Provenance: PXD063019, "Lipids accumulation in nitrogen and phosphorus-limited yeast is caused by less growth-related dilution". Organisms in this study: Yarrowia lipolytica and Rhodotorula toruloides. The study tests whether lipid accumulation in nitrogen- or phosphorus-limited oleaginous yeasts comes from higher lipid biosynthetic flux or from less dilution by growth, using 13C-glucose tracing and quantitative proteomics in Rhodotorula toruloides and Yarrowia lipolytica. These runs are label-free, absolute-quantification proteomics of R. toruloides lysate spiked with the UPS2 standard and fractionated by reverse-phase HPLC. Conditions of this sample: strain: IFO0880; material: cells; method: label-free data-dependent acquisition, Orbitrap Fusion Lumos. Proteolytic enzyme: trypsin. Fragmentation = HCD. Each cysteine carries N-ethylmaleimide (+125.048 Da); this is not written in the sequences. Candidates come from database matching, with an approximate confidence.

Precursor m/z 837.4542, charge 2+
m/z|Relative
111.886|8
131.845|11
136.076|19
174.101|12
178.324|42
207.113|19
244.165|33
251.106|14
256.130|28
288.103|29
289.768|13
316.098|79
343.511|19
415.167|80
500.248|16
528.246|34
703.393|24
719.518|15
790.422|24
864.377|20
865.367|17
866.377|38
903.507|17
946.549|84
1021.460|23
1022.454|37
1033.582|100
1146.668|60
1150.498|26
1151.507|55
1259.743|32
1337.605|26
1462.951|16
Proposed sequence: SCVLLSPNLHQLPK
Conf.: good
Could also be: none in contention
Theoretical neutral mass: 1672.8971 Da; Precursor error: -1.9 ppm; Share of listed intensity explained: 52%; Bond coverage: 6 of 13; Stretches of unproven order: S1-C2, P7-L12, P13-K14
Interpreted peaks:
ion	m/z
y2	244.17
y8	946.55
y9	1033.58
y10	1146.67
y11	1259.74
b2	316.10
b3	415.17
b4	528.25
a2	288.10
PNLHQL internal	703.39